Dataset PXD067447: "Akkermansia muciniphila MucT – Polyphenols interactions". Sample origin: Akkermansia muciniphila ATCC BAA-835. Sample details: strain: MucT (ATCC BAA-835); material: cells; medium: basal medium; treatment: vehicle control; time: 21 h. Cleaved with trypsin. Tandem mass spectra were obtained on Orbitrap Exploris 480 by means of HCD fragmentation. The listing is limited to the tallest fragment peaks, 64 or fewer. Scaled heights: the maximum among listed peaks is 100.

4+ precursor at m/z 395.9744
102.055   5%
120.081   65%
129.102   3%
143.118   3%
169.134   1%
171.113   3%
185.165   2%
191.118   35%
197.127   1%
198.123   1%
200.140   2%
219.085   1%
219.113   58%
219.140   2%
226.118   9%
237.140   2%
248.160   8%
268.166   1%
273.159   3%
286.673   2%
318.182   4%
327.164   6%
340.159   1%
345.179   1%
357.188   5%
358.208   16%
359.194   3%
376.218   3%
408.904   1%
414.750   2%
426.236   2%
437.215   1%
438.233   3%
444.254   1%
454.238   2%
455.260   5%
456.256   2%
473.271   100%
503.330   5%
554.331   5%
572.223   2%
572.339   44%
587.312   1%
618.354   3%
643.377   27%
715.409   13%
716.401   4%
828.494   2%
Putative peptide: KNNPEAVIPDSRLK
Confidence in the match: probable, 90%
Mods: none; Elemental formula: C68H117N21O22; Calculated monoisotopic mass: 1579.8682 Da; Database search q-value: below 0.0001; Source protein: Tetratricopeptide repeat protein (Amuc_0543, B2UP11); Organism: Akkermansia muciniphila
Annotation:
102.055   5% [E immonium]
120.081   65% [?]
129.102   3% [y1-H2O]
143.118   3% [?]
169.134   1% [?]
171.113   3% [?]
185.165   2% [?]
191.118   35% [?]
197.127   1% [?]
198.123   1% [?]
200.140   2% [y3-NH3^2+]
219.085   1% [?]
219.113   58% [b4-NH3^2+]
219.140   2% [?]
226.118   9% [b2-NH3]
237.140   2% [?]
248.160   8% [?]
268.166   1% [?]
273.159   3% [?]
286.673   2% [?]
318.182   4% [?]
327.164   6% [?]
340.159   1% [b3-NH3]
345.179   1% [?]
357.188   5% [b3]
358.208   16% [y6^2+]
359.194   3% [?]
376.218   3% [?]
408.904   1% [y11^3+]
414.750   2% [y7^2+]
426.236   2% [?]
437.215   1% [b4-NH3]
438.233   3% [?]
444.254   1% [?]
454.238   2% [b4]
455.260   5% [?]
456.256   2% [?]
473.271   100% [?]
503.330   5% [y4]
554.331   5% [?]
572.223   2% [?]
572.339   44% [?]
587.312   1% [?]
618.354   3% [y5]
643.377   27% [?]
715.409   13% [y6]
716.401   4% [?]
828.494   2% [y7]
Another precursor seems to contribute: FAVPQTK (2+), giving y2 248.160, b3 318.182, y3 376.218, y4 473.271, y5 572.339, y6 643.377